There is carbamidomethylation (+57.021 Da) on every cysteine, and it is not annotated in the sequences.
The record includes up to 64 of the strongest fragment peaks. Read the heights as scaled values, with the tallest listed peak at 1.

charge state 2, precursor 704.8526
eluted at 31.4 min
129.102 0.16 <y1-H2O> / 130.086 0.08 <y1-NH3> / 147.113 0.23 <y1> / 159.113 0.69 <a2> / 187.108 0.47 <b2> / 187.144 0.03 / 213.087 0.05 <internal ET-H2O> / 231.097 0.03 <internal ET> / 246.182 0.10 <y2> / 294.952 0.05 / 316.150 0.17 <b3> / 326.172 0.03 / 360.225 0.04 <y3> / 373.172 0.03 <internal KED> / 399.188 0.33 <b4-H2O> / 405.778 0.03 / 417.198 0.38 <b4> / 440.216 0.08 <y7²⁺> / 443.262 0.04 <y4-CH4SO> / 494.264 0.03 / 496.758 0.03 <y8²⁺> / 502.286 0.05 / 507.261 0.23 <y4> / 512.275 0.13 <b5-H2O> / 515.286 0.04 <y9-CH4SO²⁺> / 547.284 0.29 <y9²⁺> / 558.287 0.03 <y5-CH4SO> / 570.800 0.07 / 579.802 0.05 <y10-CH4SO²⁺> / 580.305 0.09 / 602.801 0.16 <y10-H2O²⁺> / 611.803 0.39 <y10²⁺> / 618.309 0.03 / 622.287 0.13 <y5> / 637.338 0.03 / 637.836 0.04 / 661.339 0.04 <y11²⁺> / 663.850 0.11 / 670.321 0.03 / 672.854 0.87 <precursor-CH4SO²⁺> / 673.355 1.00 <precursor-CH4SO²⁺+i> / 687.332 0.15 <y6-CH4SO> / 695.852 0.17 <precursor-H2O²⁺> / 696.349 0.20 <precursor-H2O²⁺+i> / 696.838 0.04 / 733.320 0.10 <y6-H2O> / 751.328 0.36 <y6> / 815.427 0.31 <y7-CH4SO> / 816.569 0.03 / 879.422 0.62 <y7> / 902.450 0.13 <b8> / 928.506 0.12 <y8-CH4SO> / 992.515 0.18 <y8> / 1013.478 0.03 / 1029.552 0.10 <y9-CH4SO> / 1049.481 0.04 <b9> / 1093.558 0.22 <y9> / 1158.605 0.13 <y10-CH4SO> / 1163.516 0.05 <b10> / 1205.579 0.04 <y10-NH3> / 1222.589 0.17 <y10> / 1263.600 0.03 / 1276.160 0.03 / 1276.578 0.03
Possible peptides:
- SVETIKEDM(ox)NVK (confidence 0.99)
Modified residues: oxidation on M9
Elemental formula: C58H101N15O23S
Mass error: -0.6 ppm
Matched intensity: 92%
Cleavages seen: 11 of 11
Protein match: Interferon gamma (IFNG, P01579)
Stretches of unproven order: none

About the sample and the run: This one is from Homo sapiens. Cleavage enzyme: trypsin. The peptide ions were fragmented by HCD.